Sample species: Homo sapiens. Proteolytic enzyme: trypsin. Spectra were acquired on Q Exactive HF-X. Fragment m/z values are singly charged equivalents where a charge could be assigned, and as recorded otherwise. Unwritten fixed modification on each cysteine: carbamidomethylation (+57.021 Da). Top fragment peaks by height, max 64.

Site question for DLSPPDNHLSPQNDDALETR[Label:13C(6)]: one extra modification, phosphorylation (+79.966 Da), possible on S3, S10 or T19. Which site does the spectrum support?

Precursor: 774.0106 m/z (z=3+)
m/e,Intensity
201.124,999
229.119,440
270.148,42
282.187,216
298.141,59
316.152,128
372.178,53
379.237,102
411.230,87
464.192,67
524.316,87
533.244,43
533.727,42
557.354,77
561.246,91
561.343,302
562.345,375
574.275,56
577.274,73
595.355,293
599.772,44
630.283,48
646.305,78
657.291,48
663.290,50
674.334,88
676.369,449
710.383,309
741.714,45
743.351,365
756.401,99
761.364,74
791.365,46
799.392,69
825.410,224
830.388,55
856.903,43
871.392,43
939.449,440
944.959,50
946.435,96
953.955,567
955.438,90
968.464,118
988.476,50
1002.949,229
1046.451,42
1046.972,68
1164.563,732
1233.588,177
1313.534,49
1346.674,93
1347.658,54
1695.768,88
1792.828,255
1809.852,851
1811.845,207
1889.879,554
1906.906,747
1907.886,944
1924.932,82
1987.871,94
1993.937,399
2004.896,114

The modification lies on S10, hence DLSPPDNHLS[Phospho]PQNDDALETR[Label:13C(6)]. The assignment to S10 agrees with b3 at 316.152, y17(2+) at 1002.949 and y17 at 2004.896, while the assignment to S3 does not. Modification at S10 explains y6 at 710.383, y8 at 939.449 and y10 at 1164.563; modification at T19 does not.

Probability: 99%
Ions assigned:
y2: 282.187
y3: 411.230
y4: 524.316
y5: 595.355
y6: 710.383
y7: 825.410
y8: 939.449
y10: 1164.563
y13(2+): 791.365
y14: 1695.768
y17: 2004.896
y17(2+): 1002.949
y18(2+): 1046.451
b2: 229.119
b3: 316.152
y10-17(2+): 574.275
y11-98: 1233.588
y11-18(2+): 657.291
y12-98: 1346.674
y14-98(2+): 799.392
y15-98(2+): 856.903
y16-98: 1809.852
y17-98: 1906.906
y17-17: 1987.871
y17-98(2+): 953.955
y18-98: 1993.937
b3-18: 298.141
b17-98: 1811.845
a2: 201.124
internal PDNH: 464.192
internal PPDNH: 561.246
internal PDNHL: 577.274
internal PPDNHL: 674.334